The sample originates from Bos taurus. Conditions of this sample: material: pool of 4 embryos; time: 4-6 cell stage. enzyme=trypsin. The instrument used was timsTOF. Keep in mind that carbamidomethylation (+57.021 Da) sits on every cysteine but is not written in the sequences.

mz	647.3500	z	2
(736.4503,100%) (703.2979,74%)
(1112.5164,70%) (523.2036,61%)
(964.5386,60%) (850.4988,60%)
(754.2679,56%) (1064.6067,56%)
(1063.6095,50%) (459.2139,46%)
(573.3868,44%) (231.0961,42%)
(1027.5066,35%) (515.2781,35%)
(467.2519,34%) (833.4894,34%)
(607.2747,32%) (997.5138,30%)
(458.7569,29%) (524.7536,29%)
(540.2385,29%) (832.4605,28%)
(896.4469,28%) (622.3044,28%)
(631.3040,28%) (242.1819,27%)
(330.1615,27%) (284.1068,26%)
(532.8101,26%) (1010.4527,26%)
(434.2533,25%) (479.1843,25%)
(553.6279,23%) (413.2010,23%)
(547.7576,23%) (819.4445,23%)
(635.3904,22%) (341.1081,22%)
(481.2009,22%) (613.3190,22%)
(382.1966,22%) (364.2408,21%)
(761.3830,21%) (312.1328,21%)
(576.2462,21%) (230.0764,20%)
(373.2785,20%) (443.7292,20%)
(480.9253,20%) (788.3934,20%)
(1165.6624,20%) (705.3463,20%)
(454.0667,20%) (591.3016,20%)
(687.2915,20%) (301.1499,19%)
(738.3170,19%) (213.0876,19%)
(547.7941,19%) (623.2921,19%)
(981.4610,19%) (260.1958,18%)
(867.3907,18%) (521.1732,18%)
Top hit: ETVNNYSLILK
Assignment confidence: high, 99%
Next best: none
Mods: none
Precursor mass error: -9.4 ppm
Intensity explained: 32%
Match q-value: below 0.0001
Protein's organism: Bos taurus
Observed mass: 1292.685 Da
Stretches of unproven order: E1-T2, S7-L8, L10-K11
Fragment ions:
mz,ion
213.0876,b2-H2O+
231.0961,b2+
260.1958,y2+
330.1615,b3+
373.2785,y3+
479.1843,int NNYS
540.2385,b5-H2O+
573.3868,y5+
703.2979,b6-H2O+
736.4503,y6+
850.4988,y7+
964.5386,y8+
1063.6095,y9+
1064.6067,y9+ isotope